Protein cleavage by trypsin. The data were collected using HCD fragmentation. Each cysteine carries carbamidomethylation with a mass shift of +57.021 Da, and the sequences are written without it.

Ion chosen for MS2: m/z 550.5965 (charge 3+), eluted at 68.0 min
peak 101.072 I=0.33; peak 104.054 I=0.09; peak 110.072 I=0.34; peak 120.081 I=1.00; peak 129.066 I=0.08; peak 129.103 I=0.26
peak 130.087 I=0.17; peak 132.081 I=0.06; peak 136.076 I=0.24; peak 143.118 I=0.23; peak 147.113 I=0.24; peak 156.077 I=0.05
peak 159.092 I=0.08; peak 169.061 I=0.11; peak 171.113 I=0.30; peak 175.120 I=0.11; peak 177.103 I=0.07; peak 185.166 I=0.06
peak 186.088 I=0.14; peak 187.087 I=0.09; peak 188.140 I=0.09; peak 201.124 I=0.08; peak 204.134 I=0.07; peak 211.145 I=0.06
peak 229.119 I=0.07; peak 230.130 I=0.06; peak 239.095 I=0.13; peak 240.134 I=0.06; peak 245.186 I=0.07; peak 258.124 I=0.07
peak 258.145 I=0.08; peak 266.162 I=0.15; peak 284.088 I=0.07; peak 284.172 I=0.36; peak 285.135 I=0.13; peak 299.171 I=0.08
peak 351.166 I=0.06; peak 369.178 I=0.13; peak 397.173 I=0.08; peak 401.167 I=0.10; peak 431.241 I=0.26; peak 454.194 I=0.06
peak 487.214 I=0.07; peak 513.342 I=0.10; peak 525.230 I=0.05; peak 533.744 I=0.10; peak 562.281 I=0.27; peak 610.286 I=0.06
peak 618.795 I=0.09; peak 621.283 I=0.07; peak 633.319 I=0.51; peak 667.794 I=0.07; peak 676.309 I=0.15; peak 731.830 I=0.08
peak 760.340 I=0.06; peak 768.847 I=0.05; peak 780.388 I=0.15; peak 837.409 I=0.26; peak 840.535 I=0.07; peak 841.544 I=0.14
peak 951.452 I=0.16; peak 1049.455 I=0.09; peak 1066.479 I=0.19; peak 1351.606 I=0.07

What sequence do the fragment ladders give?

The neutral mass of the precursor (m/z 550.5965, 3+) is 1648.768 Da.

Reading from the C-terminal end, the y series starts at water plus a proton (19.018):
y1 147.113: +128.095 = K
y2 284.172: +137.059 = H
y3 431.241: +147.069 = F
y4 562.281: +131.040 = M
y5 633.319: +71.038 = A
y6 780.388: +147.069 = F
y7 837.409: +57.021 = G
y8 951.452: +114.043 = N
y9 1066.479: +115.027 = D
y 1351.606: +285.127 = a gap that may be E + R (this step gives no order)
Taking the last y ion from MH+ leaves 298.17 = a stretch of undetermined residues

b ions in order from the N-terminus, measured from a proton (1.007):
b2 171.113: +170.106 = a gap that may be A + V, or G + L/I (this step gives no order)
b3 299.171: +128.058 = Q

Combined: [170.106]Q[285.127]DNGFAMFHK. These steps give only the mass of each gap.

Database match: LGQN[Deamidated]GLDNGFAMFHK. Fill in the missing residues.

170.106: LG, 170.106 by calculation
285.127: N[Deamidated]GL, 285.132 by calculation
Whole peptide: calculated 1648.767 Da, measured 1648.768.

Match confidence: high
Explained peaks:
  101.072 imm. Q
  104.054 imm. M
  110.072 imm. H
  120.081 imm. F
  129.103 y1-18
  130.087 y1-17
  143.118 a2
  147.113 y1
  171.113 b2
  186.088 internal GQ
  201.124 internal LD-28
  229.119 internal LD
  266.162 y2-18
  284.172 y2
  285.135 internal FH
  299.171 b3
  397.173 b4-17
  401.167 internal N[Deamidated]GLD
  431.241 y3
  454.194 b5-17
  487.214 internal AMFH
  525.230 y9-17^2
  533.744 y9^2
  562.281 y4
  610.286 y11-17^2
  618.795 y11^2
  633.319 y5
  667.794 y12-17^2
  676.309 y12^2
  731.830 y13-17^2
  760.340 y14-17^2
  768.847 y14^2
  780.388 y6
  837.409 y7
  951.452 y8
  1049.455 y9-17
  1066.479 y9
  1351.606 y12